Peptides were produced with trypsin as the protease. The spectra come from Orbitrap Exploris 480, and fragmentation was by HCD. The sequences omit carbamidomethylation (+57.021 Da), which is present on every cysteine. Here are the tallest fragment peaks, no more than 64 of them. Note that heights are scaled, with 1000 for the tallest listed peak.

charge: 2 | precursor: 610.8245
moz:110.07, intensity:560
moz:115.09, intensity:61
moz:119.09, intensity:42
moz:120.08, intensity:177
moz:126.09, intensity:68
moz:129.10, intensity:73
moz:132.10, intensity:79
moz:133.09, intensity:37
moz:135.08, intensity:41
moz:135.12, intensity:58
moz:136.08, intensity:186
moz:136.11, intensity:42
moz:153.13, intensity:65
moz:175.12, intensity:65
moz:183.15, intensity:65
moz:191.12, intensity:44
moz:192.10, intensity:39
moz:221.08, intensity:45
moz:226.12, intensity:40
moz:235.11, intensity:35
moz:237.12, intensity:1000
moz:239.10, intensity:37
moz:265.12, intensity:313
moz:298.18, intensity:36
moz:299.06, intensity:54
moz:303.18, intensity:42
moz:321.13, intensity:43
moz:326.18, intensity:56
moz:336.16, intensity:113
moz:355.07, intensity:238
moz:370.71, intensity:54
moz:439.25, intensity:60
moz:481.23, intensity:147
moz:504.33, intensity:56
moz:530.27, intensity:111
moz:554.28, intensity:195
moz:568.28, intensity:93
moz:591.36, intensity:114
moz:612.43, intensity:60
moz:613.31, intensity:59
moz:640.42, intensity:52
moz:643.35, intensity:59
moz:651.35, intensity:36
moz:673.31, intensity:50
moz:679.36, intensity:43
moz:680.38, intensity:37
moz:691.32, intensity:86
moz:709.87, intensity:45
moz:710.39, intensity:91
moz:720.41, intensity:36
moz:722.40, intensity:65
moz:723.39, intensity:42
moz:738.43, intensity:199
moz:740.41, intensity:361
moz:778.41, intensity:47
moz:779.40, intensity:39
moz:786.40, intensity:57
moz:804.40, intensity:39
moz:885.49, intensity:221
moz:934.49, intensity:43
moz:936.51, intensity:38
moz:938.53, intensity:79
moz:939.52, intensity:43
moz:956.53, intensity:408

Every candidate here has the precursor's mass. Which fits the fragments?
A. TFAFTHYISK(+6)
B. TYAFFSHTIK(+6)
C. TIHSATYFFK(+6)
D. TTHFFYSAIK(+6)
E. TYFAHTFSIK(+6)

Candidate B.

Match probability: 0.99
Fragment assignments: {"237.12": "a(2)", "110.07": "H immonium", "956.53": "y(8)", "265.12": "b(2)", "885.49": "y(7)", "738.43": "y(6)", "136.08": "Y immonium", "120.08": "F immonium", "591.36": "y(5)", "336.16": "b(3)", "938.53": "y(8)-H2O", "153.13": "y(1)", "135.12": "y(1)-H2O", "504.33": "y(4)", "136.11": "y(1)-NH3", "720.41": "y(6)-H2O", "235.11": "int(YA)"}